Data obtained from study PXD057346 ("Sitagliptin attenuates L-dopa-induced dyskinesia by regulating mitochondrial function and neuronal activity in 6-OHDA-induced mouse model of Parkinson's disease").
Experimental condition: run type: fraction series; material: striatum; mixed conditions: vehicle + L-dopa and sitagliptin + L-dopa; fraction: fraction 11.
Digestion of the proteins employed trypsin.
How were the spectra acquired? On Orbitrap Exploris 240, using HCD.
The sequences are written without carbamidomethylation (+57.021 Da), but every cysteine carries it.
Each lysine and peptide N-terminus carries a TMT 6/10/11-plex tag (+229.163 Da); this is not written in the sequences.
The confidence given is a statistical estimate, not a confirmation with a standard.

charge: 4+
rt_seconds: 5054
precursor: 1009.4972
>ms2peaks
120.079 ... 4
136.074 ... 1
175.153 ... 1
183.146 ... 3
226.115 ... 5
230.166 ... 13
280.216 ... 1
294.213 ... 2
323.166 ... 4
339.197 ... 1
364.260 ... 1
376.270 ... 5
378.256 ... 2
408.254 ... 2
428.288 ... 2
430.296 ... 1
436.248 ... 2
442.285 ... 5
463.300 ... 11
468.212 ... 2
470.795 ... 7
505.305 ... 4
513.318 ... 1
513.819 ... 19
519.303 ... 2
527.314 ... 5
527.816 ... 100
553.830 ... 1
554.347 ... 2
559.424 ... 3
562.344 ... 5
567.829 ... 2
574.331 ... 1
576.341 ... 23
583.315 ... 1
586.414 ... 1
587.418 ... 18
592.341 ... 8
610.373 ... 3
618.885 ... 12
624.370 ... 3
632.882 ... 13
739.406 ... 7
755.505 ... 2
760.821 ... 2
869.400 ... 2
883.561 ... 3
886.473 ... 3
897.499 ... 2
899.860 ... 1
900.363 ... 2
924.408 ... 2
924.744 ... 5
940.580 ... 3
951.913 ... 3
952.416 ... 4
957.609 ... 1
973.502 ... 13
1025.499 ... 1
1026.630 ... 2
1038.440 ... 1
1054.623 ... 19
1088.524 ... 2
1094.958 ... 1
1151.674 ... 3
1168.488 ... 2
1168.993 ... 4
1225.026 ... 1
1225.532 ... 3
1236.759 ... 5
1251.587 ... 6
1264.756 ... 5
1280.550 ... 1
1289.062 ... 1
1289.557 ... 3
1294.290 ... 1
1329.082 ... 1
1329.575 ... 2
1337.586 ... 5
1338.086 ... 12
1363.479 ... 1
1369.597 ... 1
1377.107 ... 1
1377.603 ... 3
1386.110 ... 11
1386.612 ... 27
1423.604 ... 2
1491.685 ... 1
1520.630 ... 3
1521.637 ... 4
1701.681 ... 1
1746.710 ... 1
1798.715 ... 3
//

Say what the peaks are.
527.816 → b6(2+)
1386.612 → y21(2+)+i
576.341 → b7(2+)
1054.623 → b6
587.418 → b1
632.882 → b8(2+)
230.166 → intact tag
973.502 → y6
1338.086 → y20(2+)+i
1386.110 → y21(2+)
463.300 → y2
592.341 → y3
470.795 → b5(2+)
739.406 → y4
1251.587 → y8
376.270 → y1
1236.759 → a8
1337.586 → y20(2+)
442.285 → b4(2+)
1264.756 → b8
226.115 → PQ internal
924.744 → y21(3+)+i
120.079 → Imm-F
952.416 → y13(2+)+i
323.166 → PPQ internal
1168.993 → y17(2+)+i
1225.532 → y18(2+)+i
951.913 → y13(2+)
1377.603 → y21-NH3(2+)
940.580 → b5
559.424 → a1
1289.557 → y19(2+)+i
886.473 → y5
883.561 → b4
624.370 → b8-NH3(2+)
1151.674 → b7
519.303 → b6-NH3(2+)
1329.575 → y20-NH3(2+)+i
924.408 → y21(3+)
1026.630 → a6
436.248 → LPPQ internal
294.213 → b1(2+)
1088.524 → y7
1168.488 → y17(2+)
468.212 → PAQGN internal
567.829 → b7-NH3(2+)
378.256 → b3(2+)
755.505 → b3
1225.026 → y18(2+)
574.331 → y3-H2O
339.197 → PQI internal
1094.958 → y16(2+)
1746.710 → y12
1329.082 → y20-NH3(2+)
583.315 → PPQIF internal
1377.107 → y21-H2O(2+)
1280.550 → y19-NH3(2+)
136.074 → Imm-Y
1289.062 → y19(2+)

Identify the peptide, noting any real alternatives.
{"KPAQGNPLPPQIFNGDRYCGDYDSFFESK": "confident, 99%"}

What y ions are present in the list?
y1, y2, y3, y4, y5, y6, y7, y8, y12, y13, y16, y17, y18, y19, y20 and y21.